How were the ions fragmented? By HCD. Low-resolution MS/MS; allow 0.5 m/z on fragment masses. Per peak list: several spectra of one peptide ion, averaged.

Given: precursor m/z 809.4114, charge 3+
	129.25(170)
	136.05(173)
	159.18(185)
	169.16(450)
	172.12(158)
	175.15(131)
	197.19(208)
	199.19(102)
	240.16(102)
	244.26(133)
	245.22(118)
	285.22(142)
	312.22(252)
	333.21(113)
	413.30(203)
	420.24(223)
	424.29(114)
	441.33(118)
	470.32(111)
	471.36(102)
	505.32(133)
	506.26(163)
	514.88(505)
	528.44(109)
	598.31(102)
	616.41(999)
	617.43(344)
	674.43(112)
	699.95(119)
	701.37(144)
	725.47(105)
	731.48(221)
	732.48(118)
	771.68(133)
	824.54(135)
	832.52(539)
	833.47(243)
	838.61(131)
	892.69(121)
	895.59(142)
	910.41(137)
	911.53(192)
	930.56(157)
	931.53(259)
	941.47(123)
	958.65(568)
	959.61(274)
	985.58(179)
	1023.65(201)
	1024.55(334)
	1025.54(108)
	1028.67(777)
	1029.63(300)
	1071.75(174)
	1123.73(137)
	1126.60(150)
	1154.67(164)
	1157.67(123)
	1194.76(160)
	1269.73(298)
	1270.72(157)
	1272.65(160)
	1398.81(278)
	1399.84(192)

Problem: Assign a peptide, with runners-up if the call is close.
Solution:
* GNIFLRQEPVDEPVTDPVSGEK (confident)

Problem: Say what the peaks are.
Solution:
616.41  y6
1028.67  y10
958.65  b8
832.52  y8
514.88  y10^2+
617.43  y6 M+1
1029.63  y10 M+1
1269.73  b11
1398.81  b12
959.61  b8 M+1
931.53  y9
833.47  y8 M+1
420.24  y4
731.48  y7
1399.84  b12 M+1
1071.75  y19^2+
129.25  y1-H2O
1154.67  b10
1272.65  y12
172.12  b2
930.56  a8
1270.72  b11 M+1
701.37  b6
285.22  b3
1157.67  y11
941.47  y17^2+
699.95  b12^2+
732.48  y7 M+1
333.21  y3
528.44  b9^2+ or b5-NH3

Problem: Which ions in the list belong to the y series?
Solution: y3, y4, y6, y7, y8, y9, y10, y11, y12, y17 and y19.